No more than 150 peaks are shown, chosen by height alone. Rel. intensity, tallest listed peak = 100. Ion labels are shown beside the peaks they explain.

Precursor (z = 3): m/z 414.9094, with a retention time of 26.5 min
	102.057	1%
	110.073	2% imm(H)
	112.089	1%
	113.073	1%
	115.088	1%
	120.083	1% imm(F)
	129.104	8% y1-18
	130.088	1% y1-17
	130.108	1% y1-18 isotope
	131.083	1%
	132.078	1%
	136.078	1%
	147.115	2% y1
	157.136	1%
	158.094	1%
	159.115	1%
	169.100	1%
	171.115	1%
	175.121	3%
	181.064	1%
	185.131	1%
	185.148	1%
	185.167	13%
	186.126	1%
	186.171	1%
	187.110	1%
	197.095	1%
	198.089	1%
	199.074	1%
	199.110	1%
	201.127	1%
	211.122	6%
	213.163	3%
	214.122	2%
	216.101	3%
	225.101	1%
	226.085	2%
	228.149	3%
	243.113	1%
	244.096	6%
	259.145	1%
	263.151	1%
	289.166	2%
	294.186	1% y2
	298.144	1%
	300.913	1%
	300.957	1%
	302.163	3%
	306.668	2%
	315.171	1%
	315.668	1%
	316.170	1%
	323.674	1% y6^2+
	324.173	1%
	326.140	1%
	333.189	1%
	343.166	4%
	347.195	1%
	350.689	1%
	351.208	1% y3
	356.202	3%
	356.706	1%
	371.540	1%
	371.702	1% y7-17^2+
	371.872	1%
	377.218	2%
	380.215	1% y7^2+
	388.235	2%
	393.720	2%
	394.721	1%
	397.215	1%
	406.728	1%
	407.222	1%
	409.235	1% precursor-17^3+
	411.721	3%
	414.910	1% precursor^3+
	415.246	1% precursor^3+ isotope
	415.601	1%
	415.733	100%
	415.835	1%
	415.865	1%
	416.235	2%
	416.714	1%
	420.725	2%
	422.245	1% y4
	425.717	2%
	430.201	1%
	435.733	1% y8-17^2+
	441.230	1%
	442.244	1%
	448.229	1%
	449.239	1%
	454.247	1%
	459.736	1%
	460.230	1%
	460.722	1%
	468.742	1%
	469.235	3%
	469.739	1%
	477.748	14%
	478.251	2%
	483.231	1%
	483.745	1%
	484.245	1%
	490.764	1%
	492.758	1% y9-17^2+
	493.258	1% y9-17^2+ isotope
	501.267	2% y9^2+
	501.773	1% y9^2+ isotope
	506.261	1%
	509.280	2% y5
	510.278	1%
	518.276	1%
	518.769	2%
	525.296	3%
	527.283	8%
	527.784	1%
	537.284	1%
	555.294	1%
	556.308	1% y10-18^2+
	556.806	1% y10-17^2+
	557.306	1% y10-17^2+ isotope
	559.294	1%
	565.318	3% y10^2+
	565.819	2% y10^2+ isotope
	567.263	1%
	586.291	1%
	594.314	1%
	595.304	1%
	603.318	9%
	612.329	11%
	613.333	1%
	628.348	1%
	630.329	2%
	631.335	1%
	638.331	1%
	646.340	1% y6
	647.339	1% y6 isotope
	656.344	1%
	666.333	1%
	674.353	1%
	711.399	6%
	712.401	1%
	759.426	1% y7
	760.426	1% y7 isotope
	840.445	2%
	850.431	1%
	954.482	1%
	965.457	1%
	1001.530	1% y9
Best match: IKNQLHSAGFK
Confidence in the match: 90%
Modified residues: none | Elemental formula: C56H91N17O15 | Calculated monoisotopic mass: 1241.6881 Da | Mass error: +14.7 ppm | Matched intensity: 11% | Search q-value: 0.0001 | Source protein: Fur family transcriptional regulator (RAK27_17420, A0AAW9KE82) | Protein positions: 11-21 | Species: Carnobacterium maltaromaticum

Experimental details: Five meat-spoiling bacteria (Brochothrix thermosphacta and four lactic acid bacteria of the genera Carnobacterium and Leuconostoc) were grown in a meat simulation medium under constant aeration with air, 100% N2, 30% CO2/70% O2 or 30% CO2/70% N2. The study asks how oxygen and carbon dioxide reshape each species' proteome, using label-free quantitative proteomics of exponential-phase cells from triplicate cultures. Protease used: trypsin. The fragmentation method was HCD, and the measurements were made on Q Exactive HF-X.